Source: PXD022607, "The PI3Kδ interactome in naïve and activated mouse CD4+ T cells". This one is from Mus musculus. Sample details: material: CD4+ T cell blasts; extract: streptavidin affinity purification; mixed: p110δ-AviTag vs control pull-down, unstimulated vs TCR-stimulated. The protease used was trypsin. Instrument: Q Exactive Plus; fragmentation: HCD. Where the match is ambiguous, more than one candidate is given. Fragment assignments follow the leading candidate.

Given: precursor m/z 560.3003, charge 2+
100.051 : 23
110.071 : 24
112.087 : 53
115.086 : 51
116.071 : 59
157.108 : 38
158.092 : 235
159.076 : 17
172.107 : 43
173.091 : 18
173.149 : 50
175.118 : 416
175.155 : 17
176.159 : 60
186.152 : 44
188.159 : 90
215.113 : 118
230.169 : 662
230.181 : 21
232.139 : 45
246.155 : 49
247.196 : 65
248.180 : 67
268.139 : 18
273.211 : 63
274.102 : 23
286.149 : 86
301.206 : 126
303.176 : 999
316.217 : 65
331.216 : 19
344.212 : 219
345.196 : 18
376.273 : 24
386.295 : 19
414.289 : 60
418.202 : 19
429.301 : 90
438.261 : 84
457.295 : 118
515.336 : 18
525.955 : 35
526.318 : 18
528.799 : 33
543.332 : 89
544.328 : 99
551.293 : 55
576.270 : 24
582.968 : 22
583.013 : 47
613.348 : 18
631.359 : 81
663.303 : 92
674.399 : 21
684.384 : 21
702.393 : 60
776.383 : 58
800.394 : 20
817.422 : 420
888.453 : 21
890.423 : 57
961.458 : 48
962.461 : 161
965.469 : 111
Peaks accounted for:
| m/z | ion |
|---|---|
| 175.118 | y1 +R |
| 232.139 | y2 +G |
| 303.176 | y3 +A |
| 418.202 | y4 +D |
| 576.270 | y6 +SA |
| 663.303 | y7 +S |
| 776.383 | y8 +L |
| 344.212 | b1 +[TMT6plex]-N |
| 457.295 | b2 +L |
| 544.328 | b3 +S |
| 631.359 | b4 +S |
| 702.393 | b5 +A |
| 817.422 | b6 +D |
| 888.453 | b7 +A |
| 157.108 | y1-H2O |
| 158.092 | y1-NH3 |
| 215.113 | y2-NH3 |
| 286.149 | y3-NH3 |
| 526.318 | b3-H2O |
| 613.348 | b4-H2O |
| 684.384 | b5-H2O |
| 800.394 | b6-NH3 |
| 316.217 | a1 |
| 429.301 | a2 |
| 674.399 | a5 |
| 551.293 | precursor-H2O++ |
| 159.076 | internal SA |
| 274.102 | internal SAD |
| 112.087 | imm R-NH3 |
| 230.169 | whole tag |
Plausible peptides: {"[TMT6plex]-NLSSADAGR": "high"}
Molecular formula: C42[13C]4H79N14[15N]O17
Calculated monoisotopic mass: 1118.5883 Da
Error: -2.0 ppm
Explained intensity: 71%
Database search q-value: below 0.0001
Protein: Plakophilin-1 (Pkp1, P97350)
Measured neutral mass: 1118.586 Da